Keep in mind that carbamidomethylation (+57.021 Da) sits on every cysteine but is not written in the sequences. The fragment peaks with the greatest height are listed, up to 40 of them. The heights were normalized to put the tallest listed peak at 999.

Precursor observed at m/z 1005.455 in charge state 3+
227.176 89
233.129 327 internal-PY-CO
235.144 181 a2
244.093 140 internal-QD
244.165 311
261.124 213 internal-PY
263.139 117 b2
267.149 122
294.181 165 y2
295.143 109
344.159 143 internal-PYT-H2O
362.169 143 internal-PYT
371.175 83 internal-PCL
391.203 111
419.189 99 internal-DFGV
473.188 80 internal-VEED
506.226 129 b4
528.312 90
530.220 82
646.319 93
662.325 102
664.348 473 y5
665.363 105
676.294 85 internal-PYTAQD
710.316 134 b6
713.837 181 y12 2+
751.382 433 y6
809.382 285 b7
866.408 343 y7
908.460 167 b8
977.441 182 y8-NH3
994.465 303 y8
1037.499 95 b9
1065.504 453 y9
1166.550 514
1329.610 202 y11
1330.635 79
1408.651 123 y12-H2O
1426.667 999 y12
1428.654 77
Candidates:
  YVQDFGVVEEDCFPYTAQDSPCLFK | fairly high, 90%
Molecular formula: C136H192N30O44S2
Calculated monoisotopic mass: 3013.3150 Da
Share of listed intensity explained: 77%
Protein: Dipeptidyl peptidase 1 (CTSC, H0ZRP9)
Order taken from the database: Y1-V2, Q3-D4, F5-G6, E10-F13, Y15-T16, P21-L23, F24-K25

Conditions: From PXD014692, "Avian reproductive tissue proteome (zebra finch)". Species of origin: Taeniopygia guttata. Experimental condition: run type: fraction series; extract: RIPA buffer protein extract, SDS-PAGE in-gel tryptic digest. enzyme=trypsin. Fragmentation by HCD; spectra measured on Q Exactive.